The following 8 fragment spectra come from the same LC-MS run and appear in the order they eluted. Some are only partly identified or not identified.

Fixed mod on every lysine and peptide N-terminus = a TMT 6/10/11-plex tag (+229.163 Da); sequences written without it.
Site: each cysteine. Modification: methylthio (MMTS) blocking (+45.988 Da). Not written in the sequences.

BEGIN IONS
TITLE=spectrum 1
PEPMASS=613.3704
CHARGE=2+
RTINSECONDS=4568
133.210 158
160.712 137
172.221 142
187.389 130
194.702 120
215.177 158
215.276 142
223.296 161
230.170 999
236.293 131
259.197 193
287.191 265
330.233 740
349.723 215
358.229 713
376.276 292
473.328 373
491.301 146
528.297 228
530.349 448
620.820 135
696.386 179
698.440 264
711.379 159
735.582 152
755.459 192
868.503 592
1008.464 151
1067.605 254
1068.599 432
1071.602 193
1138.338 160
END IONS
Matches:
1. GAP[Oxidation]GPAGPK, probability 0.90
Monoisotopic mass: 1224.7232 Da
Matched intensity: 65%
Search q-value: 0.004
Precursor neutral mass: 1224.726 Da
Order not fixed by the main ion series: P5-A6
Peak identities:
| m/z | ion |
|---|---|
| 230.17 | cleaved tag |
| 259.20 | a1 |
| 287.19 | b1 |
| 330.23 | a2 |
| 349.72 | y5(2+) |
| 358.23 | b2 |
| 376.28 | y1 |
| 473.33 | y2 |
| 528.30 | b4 |
| 530.35 | y3 |
| 696.39 | b6 |
| 698.44 | y5 |
| 755.46 | y6 |
| 868.50 | y7 |

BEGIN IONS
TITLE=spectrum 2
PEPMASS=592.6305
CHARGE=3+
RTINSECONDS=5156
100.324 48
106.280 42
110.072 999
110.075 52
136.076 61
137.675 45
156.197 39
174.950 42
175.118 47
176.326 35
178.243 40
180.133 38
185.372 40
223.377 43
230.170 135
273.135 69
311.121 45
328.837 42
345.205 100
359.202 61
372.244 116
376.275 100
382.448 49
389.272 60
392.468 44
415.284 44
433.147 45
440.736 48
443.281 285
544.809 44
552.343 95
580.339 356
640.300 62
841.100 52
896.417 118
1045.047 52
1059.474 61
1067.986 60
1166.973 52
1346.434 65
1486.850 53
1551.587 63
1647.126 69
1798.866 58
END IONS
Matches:
1. AAAHHYGAQCDK, probability 0.99
Monoisotopic mass: 1774.8649 Da
Matched intensity: 62%
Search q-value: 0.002
Precursor neutral mass: 1774.870 Da
Order not fixed by the main ion series: A1-A2, G7-Q9, C10-D11
Peak identities:
| m/z | ion |
|---|---|
| 110.07 | immonium H |
| 136.08 | immonium Y |
| 230.17 | cleaved tag |
| 359.20 | b5(2+) |
| 372.24 | b2 |
| 376.28 | y1 |
| 415.28 | a3 |
| 440.74 | b6(2+) |
| 443.28 | b3 |
| 552.34 | a4 |
| 580.34 | b4 |
| 640.30 | y3 |
| 896.42 | y6 |
| 1059.47 | y7 |

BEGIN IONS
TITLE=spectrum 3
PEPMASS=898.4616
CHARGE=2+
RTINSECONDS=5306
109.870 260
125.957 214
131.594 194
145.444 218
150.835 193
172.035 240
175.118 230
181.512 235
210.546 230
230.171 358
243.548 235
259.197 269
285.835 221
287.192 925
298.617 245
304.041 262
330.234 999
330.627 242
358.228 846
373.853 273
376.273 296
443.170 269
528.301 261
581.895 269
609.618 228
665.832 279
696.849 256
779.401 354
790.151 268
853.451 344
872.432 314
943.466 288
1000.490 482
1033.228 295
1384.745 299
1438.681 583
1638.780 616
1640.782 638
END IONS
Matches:
1. GAP[Oxidation]GESGAAGPP[Oxidation]GPIGSR, probability 0.35
Precursor neutral mass: 1794.909 Da
Peak identities:
| m/z | ion |
|---|---|
| 175.12 | y1 |
| 230.17 | cleaved tag |
| 259.20 | a1 |
| 287.19 | b1 |
| 330.23 | a2 |
| 358.23 | b2 |
| 528.30 | b4 |
| 779.40 | y8-NH3 |
| 853.45 | y9 |
| 872.43 | b8 |
| 943.47 | b9 |
| 1000.49 | b10 |
| 1438.68 | y16 |

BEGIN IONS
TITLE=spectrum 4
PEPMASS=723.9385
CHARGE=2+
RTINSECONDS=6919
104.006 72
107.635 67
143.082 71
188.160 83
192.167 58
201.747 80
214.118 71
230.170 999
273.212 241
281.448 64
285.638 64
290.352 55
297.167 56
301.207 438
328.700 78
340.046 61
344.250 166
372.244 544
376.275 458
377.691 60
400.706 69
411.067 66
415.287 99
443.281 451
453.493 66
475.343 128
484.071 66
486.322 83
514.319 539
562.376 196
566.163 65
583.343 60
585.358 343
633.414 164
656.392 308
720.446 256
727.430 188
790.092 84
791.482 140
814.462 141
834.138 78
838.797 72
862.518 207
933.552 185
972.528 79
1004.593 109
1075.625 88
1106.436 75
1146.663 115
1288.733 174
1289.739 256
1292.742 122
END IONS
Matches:
1. AAAAAAASASVK, probability 0.99
Monoisotopic mass: 1445.8608 Da
Matched intensity: 77%
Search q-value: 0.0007
Precursor neutral mass: 1445.862 Da
Order not fixed by the main ion series: none
Peak identities:
| m/z | ion |
|---|---|
| 143.08 | internal AA |
| 214.12 | internal AAA |
| 230.17 | cleaved tag |
| 273.21 | a1 |
| 301.21 | b1 |
| 344.25 | a2 |
| 372.24 | b2 |
| 376.28 | y1 |
| 415.29 | a3 |
| 443.28 | b3 |
| 475.34 | y2 |
| 486.32 | a4 |
| 514.32 | b4 |
| 562.38 | y3 |
| 585.36 | b5 |
| 633.41 | y4 |
| 656.39 | b6 |
| 720.45 | y5 |
| 727.43 | b7 |
| 791.48 | y6 |
| 814.46 | b8 |
| 862.52 | y7 |
| 933.55 | y8 |
| 972.53 | b10 |
| 1004.59 | y9 |
| 1075.63 | y10 |
| 1146.66 | y11 |

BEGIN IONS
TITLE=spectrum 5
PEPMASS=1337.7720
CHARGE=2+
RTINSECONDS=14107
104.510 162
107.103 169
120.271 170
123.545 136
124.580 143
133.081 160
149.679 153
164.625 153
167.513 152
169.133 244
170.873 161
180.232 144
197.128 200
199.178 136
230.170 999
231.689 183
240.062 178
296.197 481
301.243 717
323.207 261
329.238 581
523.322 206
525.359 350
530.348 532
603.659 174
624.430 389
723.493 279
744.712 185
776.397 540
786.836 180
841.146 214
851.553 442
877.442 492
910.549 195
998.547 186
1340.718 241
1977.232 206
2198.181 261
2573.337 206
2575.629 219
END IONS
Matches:
1. VPVVVQPSVGAAPGPVITPCPGK isolated at M+1, probability 0.90
Monoisotopic mass: 2672.5163 Da
Matched intensity: 60%
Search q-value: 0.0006
Precursor neutral mass: 2673.529 Da (M+1 peak)
Order not fixed by the main ion series: P2-V3, P7-A12, P13-I17, P19-C20, P21-K23
Peak identities:
| m/z | ion |
|---|---|
| 169.13 | internal PV-CO |
| 197.13 | internal PV |
| 230.17 | cleaved tag |
| 296.20 | internal PVV |
| 301.24 | a1 |
| 329.24 | b1 |
| 523.32 | internal PVVVQ |
| 525.36 | b3 |
| 530.35 | y3 |
| 624.43 | b4 |
| 723.49 | b5 |
| 776.40 | y5 |
| 851.55 | b6 |
| 877.44 | y6 |
| 1340.72 | y11 |

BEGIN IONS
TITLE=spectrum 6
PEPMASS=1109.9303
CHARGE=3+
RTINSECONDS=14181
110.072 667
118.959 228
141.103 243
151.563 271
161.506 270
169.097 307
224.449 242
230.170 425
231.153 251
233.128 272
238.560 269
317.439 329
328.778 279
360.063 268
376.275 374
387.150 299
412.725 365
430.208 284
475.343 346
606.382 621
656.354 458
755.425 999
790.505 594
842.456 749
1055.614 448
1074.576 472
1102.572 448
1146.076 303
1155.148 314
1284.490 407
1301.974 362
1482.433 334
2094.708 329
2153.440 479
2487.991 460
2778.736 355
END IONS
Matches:
1. GGPGSAVSPYPAFNPSSDVAALHQAIMVK isolated at M+1, probability 0.90
Monoisotopic mass: 3325.7535 Da
Matched intensity: 55%
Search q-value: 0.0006
Precursor neutral mass: 3326.769 Da (M+1 peak)
Order not fixed by the main ion series: G1-A6, P9-Y10, P11-L22, H23-Q24, A25-I26
Peak identities:
| m/z | ion |
|---|---|
| 110.07 | immonium H |
| 141.10 | internal PA-CO |
| 169.10 | internal PA |
| 230.17 | cleaved tag |
| 376.28 | y1 |
| 387.15 | internal PSSD |
| 430.21 | internal PAFN |
| 475.34 | y2 |
| 606.38 | y3 |
| 656.35 | b6 |
| 755.43 | b7 |
| 790.51 | y5 |
| 842.46 | b8 |
| 1055.61 | y7 |
| 1074.58 | a10 |
| 1102.57 | b10 |

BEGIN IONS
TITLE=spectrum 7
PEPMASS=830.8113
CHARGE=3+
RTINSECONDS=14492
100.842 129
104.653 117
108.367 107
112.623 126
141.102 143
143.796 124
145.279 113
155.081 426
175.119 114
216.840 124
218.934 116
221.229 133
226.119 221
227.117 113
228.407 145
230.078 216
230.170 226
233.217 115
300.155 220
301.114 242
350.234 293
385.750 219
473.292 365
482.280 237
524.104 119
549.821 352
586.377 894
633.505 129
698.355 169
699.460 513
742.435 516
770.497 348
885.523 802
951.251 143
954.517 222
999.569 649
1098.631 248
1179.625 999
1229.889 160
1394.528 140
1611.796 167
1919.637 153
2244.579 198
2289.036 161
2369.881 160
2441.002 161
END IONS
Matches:
1. GSVLLADNVIVPGAPDFLAHVR isolated at M+1, probability 0.99
Monoisotopic mass: 2488.4005 Da
Matched intensity: 63%
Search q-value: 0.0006
Precursor neutral mass: 2489.412 Da (M+1 peak)
Order not fixed by the main ion series: G1-V3, I10-V11, P12-A14, P15-D16, F17-L18, A19-V21
Peak identities:
| m/z | ion |
|---|---|
| 155.08 | internal PG |
| 175.12 | y1 |
| 226.12 | internal PGA |
| 230.08 | internal DN |
| 230.17 | cleaved tag |
| 300.16 | internal LAD |
| 301.11 | internal ADN |
| 473.29 | b3 |
| 482.28 | y4 |
| 586.38 | b4 |
| 699.46 | b5 |
| 742.44 | y6 |
| 770.50 | b6 |
| 885.52 | b7 |
| 954.52 | y8 |
| 999.57 | b8 |
| 1098.63 | b9 |
| 1179.63 | y11 |

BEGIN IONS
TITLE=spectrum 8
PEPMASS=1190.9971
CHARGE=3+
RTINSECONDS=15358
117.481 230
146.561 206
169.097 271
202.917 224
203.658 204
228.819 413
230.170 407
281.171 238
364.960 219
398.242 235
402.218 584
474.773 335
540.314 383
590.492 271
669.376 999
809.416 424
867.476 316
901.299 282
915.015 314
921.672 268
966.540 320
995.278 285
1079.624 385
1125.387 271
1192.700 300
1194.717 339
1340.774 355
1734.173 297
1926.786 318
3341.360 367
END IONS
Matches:
1. GDPVAPTVLIFPPAADQVATGTVTIVCVANK isolated at M+2, probability 0.60
Precursor neutral mass: 3569.969 Da (M+2 peak)
Peak identities:
| m/z | ion |
|---|---|
| 230.17 | cleaved tag |
| 402.22 | b2 |
| 669.38 | b5 |
| 809.42 | y5 |
| 867.48 | b7 |
| 966.54 | b8 |
| 1079.62 | b9 |
| 1192.70 | b10 |

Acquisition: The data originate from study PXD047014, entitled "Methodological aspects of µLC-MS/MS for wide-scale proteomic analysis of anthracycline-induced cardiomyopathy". The sample analysed here came from Oryctolagus cuniculus. LV myocardium lysed in SDC/urea, TCEP/MMTS, acetone precipitation, Lys-C/trypsin digestion, TMT 10-plex labelling and pooling, high-pH reversed-phase fractionation, microflow (HALO C18, 1 mm) or nanoflow LC on Q Exactive Plus, positive mode MS2. Experimental condition: strain: New Zealand White; material: left ventricular myocardium; tmt channels: daunorubicin-treated and saline control, 3 animals each. Protein digestion was performed with trypsin. Acquired with HCD fragmentation.